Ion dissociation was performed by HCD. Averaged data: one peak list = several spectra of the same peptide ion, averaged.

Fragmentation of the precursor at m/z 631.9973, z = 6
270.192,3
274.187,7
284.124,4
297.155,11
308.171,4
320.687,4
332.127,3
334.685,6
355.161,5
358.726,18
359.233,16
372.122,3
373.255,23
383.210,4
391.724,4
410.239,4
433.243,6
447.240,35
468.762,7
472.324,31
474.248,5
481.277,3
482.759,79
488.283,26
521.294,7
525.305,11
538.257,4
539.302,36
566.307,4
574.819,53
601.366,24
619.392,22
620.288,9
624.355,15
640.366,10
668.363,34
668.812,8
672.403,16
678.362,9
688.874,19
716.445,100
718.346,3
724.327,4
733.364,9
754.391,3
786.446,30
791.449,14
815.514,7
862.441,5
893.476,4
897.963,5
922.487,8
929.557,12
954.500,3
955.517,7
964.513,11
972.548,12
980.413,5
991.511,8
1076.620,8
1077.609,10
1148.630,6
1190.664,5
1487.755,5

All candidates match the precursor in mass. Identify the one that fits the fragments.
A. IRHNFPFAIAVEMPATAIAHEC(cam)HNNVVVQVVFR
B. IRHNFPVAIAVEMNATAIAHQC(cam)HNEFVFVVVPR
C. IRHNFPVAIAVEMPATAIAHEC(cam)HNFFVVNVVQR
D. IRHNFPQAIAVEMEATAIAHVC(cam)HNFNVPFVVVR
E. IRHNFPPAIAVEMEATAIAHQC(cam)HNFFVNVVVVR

The answer is D. Matched b and y fragment ions: 6 for A, 9 for B, 7 for C, 29 for D and 10 for E.

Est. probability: 99%
Fragment matches: 270.192: b2, 274.187: y2, 297.155: PQA internal, 308.171: AHV internal, 332.127: MEA internal, 334.685: b5++, 358.726: y6++, 359.233: y6++ iso1, 373.255: y3, 383.210: b6++, 410.239: PQAI internal, 447.240: b7++, 472.324: y4, 474.248: b8-NH3++, 481.277: PQAIA internal, 482.759: b8++, 521.294: b4, 539.302: b9++, 566.307: b10-NH3++, 574.819: b10++, 619.392: y5, 624.355: b11++, 640.366: a5, 668.363: b5, 688.874: b12++, 716.445: y6, 754.391: b13++, 815.514: y7, 862.441: y14++, 893.476: b7, 897.963: y15++, 929.557: y8, 954.500: y16++, 964.513: b8, 1076.620: y9, 1077.609: y9 iso1, 1148.630: b10, 1190.664: y10, 1487.755: y12